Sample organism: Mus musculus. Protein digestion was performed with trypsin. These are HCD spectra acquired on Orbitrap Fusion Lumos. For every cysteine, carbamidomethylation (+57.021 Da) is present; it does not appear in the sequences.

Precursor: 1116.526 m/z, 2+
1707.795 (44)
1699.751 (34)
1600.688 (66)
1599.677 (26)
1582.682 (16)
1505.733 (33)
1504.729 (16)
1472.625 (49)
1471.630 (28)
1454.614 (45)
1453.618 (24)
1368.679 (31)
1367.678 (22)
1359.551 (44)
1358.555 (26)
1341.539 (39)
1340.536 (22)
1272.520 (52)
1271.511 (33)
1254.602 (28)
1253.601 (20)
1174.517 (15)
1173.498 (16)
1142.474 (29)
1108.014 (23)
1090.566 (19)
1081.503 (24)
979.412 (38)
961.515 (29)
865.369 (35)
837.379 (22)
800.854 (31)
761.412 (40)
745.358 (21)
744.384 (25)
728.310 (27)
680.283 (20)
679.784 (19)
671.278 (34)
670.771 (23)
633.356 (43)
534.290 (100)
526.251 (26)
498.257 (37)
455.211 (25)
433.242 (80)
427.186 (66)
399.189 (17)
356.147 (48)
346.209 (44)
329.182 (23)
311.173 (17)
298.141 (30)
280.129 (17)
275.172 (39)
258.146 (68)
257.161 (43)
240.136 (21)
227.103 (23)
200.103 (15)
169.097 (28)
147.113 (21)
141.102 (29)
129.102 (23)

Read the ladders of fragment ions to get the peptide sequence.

In neutral form, the 2+ precursor at m/z 1116.526 has a mass of 2231.037 Da.

y series, reading in from the C-terminus, initial value water plus a proton (19.018):
y1 147.113: +128.095 = K
y2 275.172: +128.059 = Q
y3 346.209: +71.037 = A
y4 433.242: +87.033 = S
y5 534.290: +101.048 = T
y6 633.356: +99.066 = V
y7 761.412: +128.056 = Q
y9 961.515: +200.103 = a gap (could be L/I + S, or T + V, in either order)
y10 1090.566: +129.051 = E
y12 1367.678: +277.112 = a gap (could be N + Y, in either order)
y13 1504.729: +137.051 = H
From the final y ion to the whole peptide (MH+): 727.32 = an unread stretch

b series (read from the N-terminus; start 1.007, a proton):
b2 169.097: +168.090 = a gap (could be A + P, in either order)
b3 298.141: +129.044 = E
b4 427.186: +129.045 = E
b5 526.251: +99.065 = V
b7 728.310: +202.059 = a gap (could be A + M, or D + S, in either order)
b8 865.369: +137.059 = H
b9 979.412: +114.043 = N
b10 1142.474: +163.062 = Y
b11 1271.511: +129.037 = E
b12 1358.555: +87.044 = S
b13 1471.630: +113.075 = L/I
b14 1599.677: +128.047 = Q

From these steps alone: <gap 168.090>EEV<gap 202.059>HNYESLQVTSAQK. Read L as L or I.

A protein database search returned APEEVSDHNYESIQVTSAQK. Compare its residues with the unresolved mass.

168.090 = AP (calculated 168.090)
202.059 = SD (calculated 202.059)
Whole peptide: calculated 2231.034 Da, measured 2231.037.

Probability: 0.99
Peak identities: y1-H2O at 129.102 | a2 at 141.102 | y1 at 147.113 | b2 at 169.097 | internal AQ at 200.103 | internal PE at 227.103 | y2-H2O at 257.161 | y2-NH3 at 258.146 | y2 at 275.172 | b3-H2O at 280.129 | b3 at 298.141 | y3-NH3 at 329.182 | y3 at 346.209 | internal PEE at 356.147 | a4 at 399.189 | b4 at 427.186 | y4 at 433.242 | internal PEEV at 455.211 | a5 at 498.257 | b5 at 526.251 | y5 at 534.290 | y6 at 633.356 | b12-H2O++ at 670.771 | b12-NH3++ at 671.278 | b12++ at 679.784 | b12++ 13C at 680.283 | b7 at 728.310 | y7-NH3 at 744.384 | y7 at 761.412 | a8 at 837.379 | b8 at 865.369 | y9 at 961.515 | b9 at 979.412 | y10 at 1090.566 | parent-NH3++ at 1108.014 | b10 at 1142.474 | b11 at 1271.511 | b11 13C at 1272.520 | b12-H2O at 1340.536 | b12-NH3 at 1341.539 | b12 at 1358.555 | y12 at 1367.678 | y12 13C at 1368.679 | b13-H2O at 1453.618 | b13-NH3 at 1454.614 | b13 at 1471.630 | b13 13C at 1472.625 | y13 at 1504.729 | b14-NH3 at 1582.682 | b14 at 1599.677